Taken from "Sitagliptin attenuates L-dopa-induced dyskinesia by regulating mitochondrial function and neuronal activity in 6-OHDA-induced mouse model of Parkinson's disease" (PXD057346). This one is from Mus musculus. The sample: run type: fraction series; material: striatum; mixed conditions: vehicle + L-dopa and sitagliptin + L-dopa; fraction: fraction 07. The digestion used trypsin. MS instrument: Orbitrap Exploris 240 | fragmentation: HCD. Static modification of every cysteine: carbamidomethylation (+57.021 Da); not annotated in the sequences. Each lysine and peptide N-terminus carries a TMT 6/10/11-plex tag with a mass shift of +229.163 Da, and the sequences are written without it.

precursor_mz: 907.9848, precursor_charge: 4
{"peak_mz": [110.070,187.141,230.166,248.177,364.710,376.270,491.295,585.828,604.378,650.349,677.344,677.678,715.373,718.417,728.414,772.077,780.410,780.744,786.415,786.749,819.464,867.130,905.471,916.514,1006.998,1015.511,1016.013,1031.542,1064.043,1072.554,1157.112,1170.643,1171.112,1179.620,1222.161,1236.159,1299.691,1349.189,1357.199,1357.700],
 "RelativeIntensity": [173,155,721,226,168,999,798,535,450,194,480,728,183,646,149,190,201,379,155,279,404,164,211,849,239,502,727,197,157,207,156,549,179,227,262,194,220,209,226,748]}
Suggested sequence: NLRDLLTDEPFSRQDIITLQDPTNLDK
How sure: very likely, 90%
PTMs: only the fixed ones
Precursor error: -11.4 ppm
Share of listed intensity explained: 71%
Bond coverage: 12 of 26
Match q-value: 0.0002
Protein match: RING-type E3 ubiquitin-protein ligase PPIL2 (Ppil2, Q9D787)
Protein positions: 140-166
Species: Mus musculus
Labelled peaks: intact tag (230.17), b4 2+ (364.71), y1 (376.27), y2 (491.30), b8 2+ (585.83), y3 (604.38), b9 2+ (650.35), b15 3+ (677.34), b15 3+ iso1 (677.68), y4 (718.42), b4 (728.41), b18 3+ (786.42), b18 3+ iso1 (786.75), y5 (819.46), y6 (916.51), b15-NH3 2+ (1007.00), b15 2+ (1015.51), b15 2+ iso1 (1016.01), y7 (1031.54), b8 (1170.64), b9 (1299.69), b21 2+ (1357.20)